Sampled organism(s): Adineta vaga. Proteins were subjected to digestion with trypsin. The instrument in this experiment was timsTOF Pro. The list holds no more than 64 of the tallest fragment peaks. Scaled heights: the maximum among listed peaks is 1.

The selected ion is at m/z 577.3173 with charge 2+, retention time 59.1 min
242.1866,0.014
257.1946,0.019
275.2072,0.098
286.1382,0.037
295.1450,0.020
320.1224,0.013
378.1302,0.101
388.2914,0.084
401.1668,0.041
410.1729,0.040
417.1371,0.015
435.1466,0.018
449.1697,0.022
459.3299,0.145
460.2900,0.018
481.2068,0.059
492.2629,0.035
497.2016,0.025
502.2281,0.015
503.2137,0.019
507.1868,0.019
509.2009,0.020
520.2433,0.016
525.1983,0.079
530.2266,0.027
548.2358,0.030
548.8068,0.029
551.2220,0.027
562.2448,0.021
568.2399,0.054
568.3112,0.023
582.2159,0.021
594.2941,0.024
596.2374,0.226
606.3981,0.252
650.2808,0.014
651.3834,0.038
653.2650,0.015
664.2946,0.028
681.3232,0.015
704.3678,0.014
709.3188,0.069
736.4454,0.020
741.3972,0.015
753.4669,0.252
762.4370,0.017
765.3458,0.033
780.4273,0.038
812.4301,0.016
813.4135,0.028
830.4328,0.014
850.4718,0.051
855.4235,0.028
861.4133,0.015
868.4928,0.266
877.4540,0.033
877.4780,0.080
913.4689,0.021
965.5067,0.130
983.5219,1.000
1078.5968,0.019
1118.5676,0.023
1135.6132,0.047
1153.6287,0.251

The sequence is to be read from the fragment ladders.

For the precursor at m/z 577.3173 in charge state 2+, the neutral mass is 1152.620 Da.

Reading the y ions from the C-terminus, with water plus a proton (19.018) as the start:
y2 275.2072: +256.1894 = tentatively K + K
y3 388.2914: +113.0842 = L/I
y4 459.3299: +71.0385 = A
y5 606.3981: +147.0682 = F
y6 753.4669: +147.0688 = F
y7 868.4928: +115.0259 = D
y8 983.5219: +115.0291 = D
Interval from the last y ion to the full peptide (MH+): 170.11 = tentatively A + V, or G + L/I, order unknown

Beginning at a proton (1.007), read the b ions from the N-terminus:
b? 286.1382: +285.1309 = tentatively E + R, or V + W, order unknown
b? 401.1668: +115.0286 = D
b? 548.2358: +147.0690 = F

These singly charged ions give only part of the sequence: <170.11>DDFFAL<256.1894>. Each L may be isoleucine.

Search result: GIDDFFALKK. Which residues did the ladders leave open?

- GI: calculated 170.106, observed 170.11
- KK: calculated 256.190, observed 256.1894
Whole peptide: calculated 1152.618 Da, measured 1152.620.

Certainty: firm, 99%
Peak annotations:
ion	m/z
LK internal	242.1866
y2	275.2072
b3	286.1382
FF internal	295.1450
DDF internal	378.1302
y3	388.2914
b4	401.1668
DFF internal	410.1729
y4	459.3299
FALK internal	460.2900
DFFA internal	481.2068
y8(2+)	492.2629
a5	520.2433
DDFF internal	525.1983
b5-18	530.2266
b5	548.2358
y9(2+)	548.8068
prec-18(2+)	568.3112
y5	606.3981
y6-17	736.4454
y6	753.4669
b8-18	861.4133
y7	868.4928
y8-18	965.5067
y8	983.5219
y9-18	1078.5968
prec	1153.6287